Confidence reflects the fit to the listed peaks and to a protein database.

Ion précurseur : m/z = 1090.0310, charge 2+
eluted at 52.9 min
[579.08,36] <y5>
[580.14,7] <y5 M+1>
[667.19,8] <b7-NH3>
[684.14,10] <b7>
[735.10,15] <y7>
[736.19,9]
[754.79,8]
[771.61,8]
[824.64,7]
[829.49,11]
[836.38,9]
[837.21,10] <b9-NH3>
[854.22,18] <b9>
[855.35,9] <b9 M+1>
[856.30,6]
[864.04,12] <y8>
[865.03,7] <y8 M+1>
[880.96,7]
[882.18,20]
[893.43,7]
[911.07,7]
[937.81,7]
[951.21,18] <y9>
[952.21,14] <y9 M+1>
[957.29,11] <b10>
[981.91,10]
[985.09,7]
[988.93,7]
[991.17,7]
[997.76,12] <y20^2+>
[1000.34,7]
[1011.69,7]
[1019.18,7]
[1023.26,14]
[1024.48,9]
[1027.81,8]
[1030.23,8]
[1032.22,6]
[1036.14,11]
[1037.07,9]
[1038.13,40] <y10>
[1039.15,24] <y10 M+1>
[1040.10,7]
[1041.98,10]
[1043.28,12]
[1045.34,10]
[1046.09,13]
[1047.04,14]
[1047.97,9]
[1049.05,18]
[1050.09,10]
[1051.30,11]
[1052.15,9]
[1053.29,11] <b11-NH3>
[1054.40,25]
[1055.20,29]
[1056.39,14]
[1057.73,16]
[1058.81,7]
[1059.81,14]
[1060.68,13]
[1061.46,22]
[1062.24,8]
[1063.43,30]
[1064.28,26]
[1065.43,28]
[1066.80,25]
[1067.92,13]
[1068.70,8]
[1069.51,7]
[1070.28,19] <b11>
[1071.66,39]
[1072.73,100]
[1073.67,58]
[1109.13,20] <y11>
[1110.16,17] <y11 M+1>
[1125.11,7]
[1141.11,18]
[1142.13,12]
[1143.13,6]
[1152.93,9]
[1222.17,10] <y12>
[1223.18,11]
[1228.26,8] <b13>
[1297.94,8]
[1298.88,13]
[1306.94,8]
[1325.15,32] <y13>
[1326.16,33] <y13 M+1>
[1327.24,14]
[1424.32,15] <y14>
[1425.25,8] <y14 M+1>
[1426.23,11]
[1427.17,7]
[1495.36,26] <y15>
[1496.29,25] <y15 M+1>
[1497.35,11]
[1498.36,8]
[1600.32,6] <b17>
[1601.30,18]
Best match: IAQASNVAVCLASSEGVSEESK
P(correct): 0.99
Molecular formula: C89H151N25O36S; Monoisotopic mass: 2178.0474 Da; Precursor mass error: +0.0 ppm; Matched intensity: 33%; Bond coverage: 11 of 21

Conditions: Untargeted LC-MS runs of samples labelled Opuntia (prickly pear cactus), in two groups coded E and EndoR that were acquired on different occasions. Proteolytic enzyme: trypsin. Ions fragmented via CID. Fragments were measured at unit resolution, so match them within 0.5 m/z.